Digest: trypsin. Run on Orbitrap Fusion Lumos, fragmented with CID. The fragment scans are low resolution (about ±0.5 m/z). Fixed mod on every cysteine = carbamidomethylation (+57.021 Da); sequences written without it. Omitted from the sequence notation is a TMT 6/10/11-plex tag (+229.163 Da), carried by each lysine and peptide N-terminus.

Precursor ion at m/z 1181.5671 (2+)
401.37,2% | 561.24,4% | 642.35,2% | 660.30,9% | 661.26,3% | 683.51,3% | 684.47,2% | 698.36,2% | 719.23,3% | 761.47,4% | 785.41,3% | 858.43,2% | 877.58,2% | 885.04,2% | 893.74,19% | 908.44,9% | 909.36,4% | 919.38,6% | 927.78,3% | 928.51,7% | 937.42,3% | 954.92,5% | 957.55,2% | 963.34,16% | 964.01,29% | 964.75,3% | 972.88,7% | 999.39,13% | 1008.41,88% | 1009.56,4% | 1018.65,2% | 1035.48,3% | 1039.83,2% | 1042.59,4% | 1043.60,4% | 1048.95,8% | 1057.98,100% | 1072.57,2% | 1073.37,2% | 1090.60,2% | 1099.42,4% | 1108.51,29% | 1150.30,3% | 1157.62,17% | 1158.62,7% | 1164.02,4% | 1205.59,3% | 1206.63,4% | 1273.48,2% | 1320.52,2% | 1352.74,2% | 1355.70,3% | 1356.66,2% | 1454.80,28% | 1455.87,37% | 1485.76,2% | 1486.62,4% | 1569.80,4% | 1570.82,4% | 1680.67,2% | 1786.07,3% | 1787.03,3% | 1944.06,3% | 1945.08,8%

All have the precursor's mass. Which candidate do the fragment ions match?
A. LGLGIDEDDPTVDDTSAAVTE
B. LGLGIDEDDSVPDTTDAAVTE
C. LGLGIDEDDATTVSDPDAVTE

Answer: A (LGLGIDEDDPTVDDTSAAVTE).

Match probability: 99%
Matched peaks:
908.44  y9
1108.51  y11
1205.59  y12
683.51  b5
1042.59  b8
1157.62  b9
1355.70  b11
1454.80  b12
1569.80  b13
1786.07  b15
1944.06  b17
660.30  y7-H2O
1090.60  y11-H2O
661.26  y7-H2O isotope
684.47  b5 isotope
909.36  y9 isotope
1158.62  b9 isotope
1356.66  b11 isotope
1570.82  b13 isotope
1787.03  b15 isotope